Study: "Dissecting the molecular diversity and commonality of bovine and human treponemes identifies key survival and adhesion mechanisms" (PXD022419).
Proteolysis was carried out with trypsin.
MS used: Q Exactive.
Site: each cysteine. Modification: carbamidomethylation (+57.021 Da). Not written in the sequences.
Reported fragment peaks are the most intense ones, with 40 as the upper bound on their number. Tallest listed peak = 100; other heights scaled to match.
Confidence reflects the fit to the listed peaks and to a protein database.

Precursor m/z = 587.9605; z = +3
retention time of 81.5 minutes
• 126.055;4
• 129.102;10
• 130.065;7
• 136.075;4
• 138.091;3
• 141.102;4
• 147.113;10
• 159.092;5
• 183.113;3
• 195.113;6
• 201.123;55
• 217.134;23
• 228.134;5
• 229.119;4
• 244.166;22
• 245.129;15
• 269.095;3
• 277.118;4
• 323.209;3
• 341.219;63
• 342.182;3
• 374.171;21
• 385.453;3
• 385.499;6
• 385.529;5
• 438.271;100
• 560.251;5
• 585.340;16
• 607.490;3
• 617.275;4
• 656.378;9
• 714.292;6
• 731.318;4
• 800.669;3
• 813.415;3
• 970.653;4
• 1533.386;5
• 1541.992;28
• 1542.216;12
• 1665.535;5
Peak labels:
y1 147.113
y2 244.166
y3 341.219
y4 438.271
y5 585.340
y6 656.378
b2 229.119
y1-H2O 129.102
y3-H2O 323.209
a2 201.123
int(PP) 195.113
int(PF-CO) 217.134
int(PF) 245.129
int(FE) 277.118
int(FPP) 342.182
int(PFE) 374.171
int(PFEW) 560.251
int(PFEWG) 617.275
int(PFEWGN) 731.318
imm W 159.092
Possible peptides:
  DLPFEWGNFAFPPPK [99%]
Precursor mass error: +1.9 ppm
Backbone bonds with an ion: 7 of 14
Measured neutral mass: 1760.860 Da
Residues whose order the peaks leave open: D1-L2, P3-F9